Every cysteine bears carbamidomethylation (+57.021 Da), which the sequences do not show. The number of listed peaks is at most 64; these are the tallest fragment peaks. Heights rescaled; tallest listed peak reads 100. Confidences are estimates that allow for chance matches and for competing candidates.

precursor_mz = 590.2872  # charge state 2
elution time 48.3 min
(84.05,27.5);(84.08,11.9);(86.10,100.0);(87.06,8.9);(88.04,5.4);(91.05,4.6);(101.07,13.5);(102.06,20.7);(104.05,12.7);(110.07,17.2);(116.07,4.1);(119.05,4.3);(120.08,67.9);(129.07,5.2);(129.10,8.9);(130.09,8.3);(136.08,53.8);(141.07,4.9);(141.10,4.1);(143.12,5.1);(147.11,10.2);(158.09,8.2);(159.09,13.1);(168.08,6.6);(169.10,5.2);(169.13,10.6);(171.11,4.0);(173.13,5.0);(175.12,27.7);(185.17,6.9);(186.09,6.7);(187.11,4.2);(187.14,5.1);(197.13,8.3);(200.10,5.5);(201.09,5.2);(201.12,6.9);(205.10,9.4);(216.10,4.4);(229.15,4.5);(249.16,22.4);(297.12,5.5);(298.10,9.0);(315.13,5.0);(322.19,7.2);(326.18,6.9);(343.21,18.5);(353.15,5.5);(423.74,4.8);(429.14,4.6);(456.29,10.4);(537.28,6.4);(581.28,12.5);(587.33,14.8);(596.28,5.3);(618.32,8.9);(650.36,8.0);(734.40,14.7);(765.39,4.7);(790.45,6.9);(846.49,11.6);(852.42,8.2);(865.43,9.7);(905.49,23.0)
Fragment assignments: 175.12 y1 | 343.21 y3 | 456.29 y4 | 587.33 y5 | 734.40 y6 | 186.09 b2 | 315.13 b3 | 326.18 y3-NH3 | 168.08 b2-H2O | 297.12 b3-H2O | 298.10 b3-NH3 | 429.14 b4-NH3 | 101.07 a1 | 158.09 a2 | 581.28 precursor-H2O++ | 141.10 int PA-CO | 169.10 int PA | 84.05 immonium E-H2O | 86.10 immonium L/I | 102.06 immonium E | 104.05 immonium M | 120.08 immonium F
Peptide: QGEMFMLPAR
Probability correct: 0.99
Molecular formula: C51H82N14O14S2 | Precursor mass error: +1.9 ppm | Explained intensity: 52% | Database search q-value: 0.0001 | Precursor neutral mass: 1178.560 Da | Stretches of unproven order: Q1-G2, P8-A9

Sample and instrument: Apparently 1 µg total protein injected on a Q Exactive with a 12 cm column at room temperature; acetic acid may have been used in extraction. Proteolysis: trypsin. For these spectra the fragmentation method was HCD.